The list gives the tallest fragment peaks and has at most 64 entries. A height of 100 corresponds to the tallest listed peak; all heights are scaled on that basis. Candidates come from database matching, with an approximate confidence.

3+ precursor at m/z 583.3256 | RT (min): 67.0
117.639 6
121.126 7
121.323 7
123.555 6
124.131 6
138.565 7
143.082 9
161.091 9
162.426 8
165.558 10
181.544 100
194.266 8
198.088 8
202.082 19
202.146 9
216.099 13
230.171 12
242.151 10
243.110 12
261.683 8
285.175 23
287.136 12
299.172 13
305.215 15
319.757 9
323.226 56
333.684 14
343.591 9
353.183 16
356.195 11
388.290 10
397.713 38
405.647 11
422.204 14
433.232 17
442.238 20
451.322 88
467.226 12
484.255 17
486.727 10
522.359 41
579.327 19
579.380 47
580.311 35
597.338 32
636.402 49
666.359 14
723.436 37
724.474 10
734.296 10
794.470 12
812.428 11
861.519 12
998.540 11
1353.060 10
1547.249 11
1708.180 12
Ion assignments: 451.322 is y1+ | 636.402 is y4+ | 579.380 is y3+ | 522.359 is y2+ | 723.436 is y5+ | 580.311 is b5-NH3+ | 597.338 is b5+ | 579.327 is b5-H2O+ | 202.082 is SGG internal | 484.255 is b4+ | 353.183 is b3-NH3+ | 305.215 is intact tag | 666.359 is b6-H2O+ | 216.099 is SQ internal | 794.470 is y6+ | 243.110 is QN internal | 287.136 is SQA internal | 467.226 is b4-NH3+ | 812.428 is b7+ | 356.195 is LQN internal | 242.151 is b2+ | 143.082 is AA internal | 198.088 is SQ-H2O internal | 261.683 is y2++
Rank 1: QLQNISQAAASGGAK(tmtpro)
Probability correct: 0.99
Chemical formula: C67[13C]7H127N21[15N]2O25 | Theoretical neutral mass: 1746.9549 Da | Precursor mass error: +0.0 ppm | Bond coverage: 10 of 14 | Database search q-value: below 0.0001 | Protein match: Cytoplasmic dynein 1 heavy chain 1 (Dync1h1, Q9JHU4) | Location: 4486-4500 | Observed mass: 1746.955 Da | Residues the ladder does not order: Q1-L2, Q3-N4, S6-Q7

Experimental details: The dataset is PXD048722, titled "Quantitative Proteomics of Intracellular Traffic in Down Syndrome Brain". Organism: Mus musculus. Experimental condition: strain: Ts65Dn x B6C3F1 offspring; material: cerebral cortex synaptic fraction; extract: Triton-insoluble synaptic fraction. The peptides result from digestion with trypsin. The instrument used was Orbitrap Fusion.